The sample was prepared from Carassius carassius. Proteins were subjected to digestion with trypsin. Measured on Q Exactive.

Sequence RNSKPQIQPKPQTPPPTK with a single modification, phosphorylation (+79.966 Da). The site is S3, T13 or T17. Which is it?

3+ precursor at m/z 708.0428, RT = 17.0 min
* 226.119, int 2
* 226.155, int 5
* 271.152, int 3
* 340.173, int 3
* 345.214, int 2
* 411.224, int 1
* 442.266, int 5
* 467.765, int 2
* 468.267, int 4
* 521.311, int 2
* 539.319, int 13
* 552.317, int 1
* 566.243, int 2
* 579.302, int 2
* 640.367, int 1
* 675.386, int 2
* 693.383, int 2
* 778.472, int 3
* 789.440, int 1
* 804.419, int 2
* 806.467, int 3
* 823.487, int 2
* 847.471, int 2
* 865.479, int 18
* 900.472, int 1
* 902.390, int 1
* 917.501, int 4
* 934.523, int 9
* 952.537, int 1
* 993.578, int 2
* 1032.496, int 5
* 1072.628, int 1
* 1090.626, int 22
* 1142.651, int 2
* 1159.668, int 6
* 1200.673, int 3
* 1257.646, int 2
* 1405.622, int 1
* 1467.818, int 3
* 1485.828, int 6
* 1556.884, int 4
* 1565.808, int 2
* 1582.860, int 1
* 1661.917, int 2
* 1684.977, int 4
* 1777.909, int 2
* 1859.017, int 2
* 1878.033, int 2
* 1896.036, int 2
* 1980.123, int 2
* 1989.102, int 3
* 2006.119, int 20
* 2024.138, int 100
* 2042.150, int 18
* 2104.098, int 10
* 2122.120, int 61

On the basis of y8 at 865.479, b8 at 1032.496 and y10 at 1090.626, the site that fits is S3, not T13. The signal assigned to y5 at 539.319, y8 at 865.479 and y10 at 1090.626 is compatible with S3 and not with T17. The answer is S3, corresponding to RNS[Phospho]KPQIQPKPQTPPPTK.

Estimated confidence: 99%
Fragment matches:
  345.214 y3
  442.266 y4
  539.319 y5
  640.367 y6
  865.479 y8
  993.578 y9
  1090.626 y10
  1556.884 y14
  1684.977 y15
  271.152 b2
  566.243 b4
  1032.496 b8
  1257.646 b10
  1777.909 b15
  521.311 y5-H2O
  847.471 y8-H2O
  1200.673 y11-H2O
  340.173 b3-H3PO4
  468.267 b4-H3PO4
  693.383 b6-H3PO4
  806.467 b7-H3PO4
  934.523 b8-H3PO4
  467.765 b8-H3PO4(2+)
  1159.668 b10-H3PO4
  1485.828 b13-H3PO4
  1565.808 b13-H2O
  1878.033 b17-H3PO4
  675.386 p-H3PO4(3+)
  2122.120 p
  552.317 internal-PKPQT